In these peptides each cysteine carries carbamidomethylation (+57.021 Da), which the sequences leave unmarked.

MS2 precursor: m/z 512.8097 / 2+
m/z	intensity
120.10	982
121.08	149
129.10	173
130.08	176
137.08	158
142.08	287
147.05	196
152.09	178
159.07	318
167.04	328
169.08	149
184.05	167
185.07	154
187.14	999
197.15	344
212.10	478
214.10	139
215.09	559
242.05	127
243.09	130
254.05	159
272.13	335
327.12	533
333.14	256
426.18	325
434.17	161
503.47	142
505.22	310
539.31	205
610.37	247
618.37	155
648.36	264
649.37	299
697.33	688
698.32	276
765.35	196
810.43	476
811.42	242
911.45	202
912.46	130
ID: LTLSALVDGK(+8.01)
Assignment confidence: 99%
Intensity explained: 47%
Organism: Homo sapiens
Order not fixed by the main ion series: G9-K10
Peak labels:
212.10: y2
327.12: y3
426.18: y4
539.31: y5
610.37: y6
697.33: y7
810.43: y8
911.45: y9
215.09: b2
137.08: y1-18
197.15: b2-18
187.14: a2
811.42: y8 isotope
912.46: y9 isotope

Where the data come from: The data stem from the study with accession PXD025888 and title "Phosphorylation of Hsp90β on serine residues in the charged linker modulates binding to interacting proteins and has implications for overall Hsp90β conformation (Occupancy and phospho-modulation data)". Organism(s): Homo sapiens. The mass spectrometer was Orbitrap Fusion. Expect fragment mass errors of up to 0.5 m/z.